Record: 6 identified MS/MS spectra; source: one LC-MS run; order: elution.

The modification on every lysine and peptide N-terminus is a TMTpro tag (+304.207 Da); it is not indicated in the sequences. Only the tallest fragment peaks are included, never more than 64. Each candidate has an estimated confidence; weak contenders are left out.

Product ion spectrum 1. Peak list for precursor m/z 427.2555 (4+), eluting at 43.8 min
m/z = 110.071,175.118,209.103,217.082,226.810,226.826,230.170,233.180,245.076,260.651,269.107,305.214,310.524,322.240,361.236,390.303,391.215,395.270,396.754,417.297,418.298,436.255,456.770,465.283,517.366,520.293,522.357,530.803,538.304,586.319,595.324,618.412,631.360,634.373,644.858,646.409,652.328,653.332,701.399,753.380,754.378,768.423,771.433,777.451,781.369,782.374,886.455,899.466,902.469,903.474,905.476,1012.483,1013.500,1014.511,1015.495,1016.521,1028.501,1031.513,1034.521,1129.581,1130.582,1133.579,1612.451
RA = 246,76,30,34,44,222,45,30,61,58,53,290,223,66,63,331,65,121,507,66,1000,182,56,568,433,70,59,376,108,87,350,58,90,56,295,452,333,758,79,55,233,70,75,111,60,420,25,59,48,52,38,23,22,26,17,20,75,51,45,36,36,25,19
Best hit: IVQ[Deamidated]MHANKR
Confidence: 99%
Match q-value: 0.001
Measured neutral mass: 1704.993 Da
Interpreted peaks: y1 175.12 | y3^2 361.24 | y4^2 396.75 | y5^2 465.28 | y5^3 310.52 | y6^2 530.80 | y7^2 595.32 | y8^2 644.86 | b1 418.30 | b2 517.37 | b3 646.41 | b4 777.45 | y5-NH3^2 456.77 | a1 390.30 | a3 618.41 | int HA 209.10 | int MH 269.11 | immonium H 110.07 | whole tag 305.21

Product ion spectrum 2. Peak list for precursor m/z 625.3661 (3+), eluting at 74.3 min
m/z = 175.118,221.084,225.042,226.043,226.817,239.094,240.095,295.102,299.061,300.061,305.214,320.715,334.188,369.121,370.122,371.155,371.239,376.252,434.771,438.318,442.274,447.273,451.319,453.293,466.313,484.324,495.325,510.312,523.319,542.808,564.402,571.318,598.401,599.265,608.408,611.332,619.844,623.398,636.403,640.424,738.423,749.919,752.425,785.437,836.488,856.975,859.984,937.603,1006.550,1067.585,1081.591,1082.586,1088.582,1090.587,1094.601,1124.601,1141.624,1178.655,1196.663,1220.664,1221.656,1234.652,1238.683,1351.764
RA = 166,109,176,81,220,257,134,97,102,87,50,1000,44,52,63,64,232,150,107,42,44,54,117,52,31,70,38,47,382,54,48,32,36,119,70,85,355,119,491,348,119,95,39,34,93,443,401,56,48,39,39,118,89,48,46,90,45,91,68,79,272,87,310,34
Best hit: AFLPGSQ[Deamidated]IDLRPVR
Confidence: 98%
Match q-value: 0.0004
Protein: Small ribosomal subunit protein bS1 (rpsA, Q6MP05)
Protein's organism: Bdellovibrio bacteriovorus
Measured neutral mass: 1873.076 Da
Interpreted peaks: y1 175.12 | y3 371.24 | y5 640.42 | y5^2 320.72 | y7^2 434.77 | y9^2 542.81 | y10 1141.62 | y10^2 571.32 | y11 1238.68 | y11^2 619.84 | y12 1351.76 | y13^2 749.92 | b1 376.25 | b2 523.32 | b3 636.40 | b7 1006.55 | b9 1234.65 | b11^2 752.43 | y4-NH3 510.31 | y5-NH3 623.40 | y6-NH3 738.42 | y9-NH3 1067.59 | y10-NH3 1124.60 | y11-H2O 1220.66 | y11-NH3 1221.66 | y11-NH3^2 611.33 | a2 495.33 | a3 608.41 | int PGSQ[Deamidated] 371.16 | int LRPV 466.31 | int PGSQ[Deamidated]ID 599.27 | whole tag 305.21

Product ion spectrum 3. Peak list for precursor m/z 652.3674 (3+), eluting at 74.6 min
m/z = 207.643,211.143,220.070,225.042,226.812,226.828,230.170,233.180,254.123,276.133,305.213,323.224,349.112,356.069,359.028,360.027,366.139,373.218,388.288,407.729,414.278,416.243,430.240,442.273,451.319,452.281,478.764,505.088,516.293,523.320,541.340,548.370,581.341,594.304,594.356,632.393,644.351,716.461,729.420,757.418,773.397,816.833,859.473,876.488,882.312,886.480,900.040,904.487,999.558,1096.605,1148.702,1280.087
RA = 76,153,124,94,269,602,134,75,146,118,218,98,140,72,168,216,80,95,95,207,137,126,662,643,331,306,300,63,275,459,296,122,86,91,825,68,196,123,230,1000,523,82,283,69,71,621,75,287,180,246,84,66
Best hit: HVFGNPLIQ[Deamidated]QPLMR
Confidence: 95%
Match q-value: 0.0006
Measured neutral mass: 1954.080 Da
Interpreted peaks: y4 516.29 | y5 644.35 | y6 773.40 | y7 886.48 | y8 999.56 | y9 1096.61 | y13^2 757.42 | b1 442.27 | b2 541.34 | b4^2 373.22 | b5 859.47 | b5^2 430.24 | b6^2 478.76 | a1 414.28 | int PL 211.14 | whole tag 305.21

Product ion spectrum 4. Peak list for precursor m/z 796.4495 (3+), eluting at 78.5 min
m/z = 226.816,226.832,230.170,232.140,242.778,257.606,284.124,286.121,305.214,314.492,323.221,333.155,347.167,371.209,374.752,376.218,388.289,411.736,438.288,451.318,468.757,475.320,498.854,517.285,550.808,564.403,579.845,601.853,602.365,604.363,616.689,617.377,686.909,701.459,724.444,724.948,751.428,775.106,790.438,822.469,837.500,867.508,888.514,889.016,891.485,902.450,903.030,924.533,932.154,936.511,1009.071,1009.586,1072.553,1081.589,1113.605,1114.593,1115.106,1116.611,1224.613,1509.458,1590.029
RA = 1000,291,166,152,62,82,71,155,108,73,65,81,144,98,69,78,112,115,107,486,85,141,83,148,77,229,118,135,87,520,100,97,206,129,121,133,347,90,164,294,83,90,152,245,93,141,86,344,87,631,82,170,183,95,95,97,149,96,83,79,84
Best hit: RSTILPETIGLTFAVHN[Deamidated]GR
Confidence: 90%
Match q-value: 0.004
Protein: Small ribosomal subunit protein uS19 (rpsS, Q6MJ18)
Protein's organism: Bdellovibrio bacteriovorus
Measured neutral mass: 2386.327 Da
Interpreted peaks: y2 232.14 | y3 347.17 | y8 902.45 | y10 1072.55 | b5^2 438.29 | b8^2 601.85 | b10^2 686.91 | b13^2 867.51 | b14^2 903.03 | precursor-H2O^3 790.44 | whole tag 305.21

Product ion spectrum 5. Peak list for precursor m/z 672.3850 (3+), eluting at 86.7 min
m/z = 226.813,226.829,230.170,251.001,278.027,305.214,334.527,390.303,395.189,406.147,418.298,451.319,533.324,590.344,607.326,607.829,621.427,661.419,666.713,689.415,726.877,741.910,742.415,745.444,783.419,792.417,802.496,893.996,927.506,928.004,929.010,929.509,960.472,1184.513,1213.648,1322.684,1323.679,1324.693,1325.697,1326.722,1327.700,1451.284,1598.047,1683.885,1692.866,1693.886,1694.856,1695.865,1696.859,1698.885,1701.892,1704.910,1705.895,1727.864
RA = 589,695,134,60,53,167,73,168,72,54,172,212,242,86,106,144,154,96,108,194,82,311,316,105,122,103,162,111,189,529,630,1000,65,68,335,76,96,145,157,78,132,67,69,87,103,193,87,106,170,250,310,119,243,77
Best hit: LDGVIPGWTEGLK and a sodium ion in place of a proton (+21.982 Da), position not fixed by the fragments
Confidence: 90%
Measured neutral mass: 2014.133 Da
Interpreted peaks: y1 451.32 | y3 621.43 | y8 1213.65 | y8^2 607.33 | y9 1326.72 | y11^2 741.91 | b1 418.30 | b2 533.32 | b3 590.34 | b4 689.42 | b5 802.50 | a1 390.30 | a4 661.42 | precursor-NH3^3 666.71 | whole tag 305.21 | y8^2 13C 607.83 | y11^2 13C 742.42

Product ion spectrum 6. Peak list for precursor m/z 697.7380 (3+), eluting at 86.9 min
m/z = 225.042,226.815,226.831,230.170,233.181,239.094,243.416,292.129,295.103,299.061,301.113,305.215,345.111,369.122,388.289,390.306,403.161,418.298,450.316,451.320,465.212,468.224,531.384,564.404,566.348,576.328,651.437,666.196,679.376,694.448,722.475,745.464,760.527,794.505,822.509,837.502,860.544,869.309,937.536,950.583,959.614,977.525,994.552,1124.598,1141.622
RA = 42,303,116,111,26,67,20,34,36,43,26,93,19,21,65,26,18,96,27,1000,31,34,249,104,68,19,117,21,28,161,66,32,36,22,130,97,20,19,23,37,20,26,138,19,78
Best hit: LLYQN[Deamidated]GFLDASLK
Confidence: 98%
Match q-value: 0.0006
Protein: Uncharacterized protein (Bd2369, Q6MKL9)
Protein's organism: Bdellovibrio bacteriovorus
Measured neutral mass: 2090.192 Da
Interpreted peaks: y1 451.32 | y2 564.40 | y3 651.44 | y4 722.48 | y5 837.50 | y6 950.58 | b1 418.30 | b2 531.38 | b3 694.45 | b4 822.51 | b5 937.54 | b6 994.55 | b7 1141.62 | b6-NH3 977.53 | b7-NH3 1124.60 | a1 390.31 | a4 794.51 | int YQ 292.13 | int QN[Deamidated]G 301.11 | whole tag 305.22

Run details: Digestion was done with trypsin. Measurements were performed with Orbitrap Fusion Lumos as the instrument.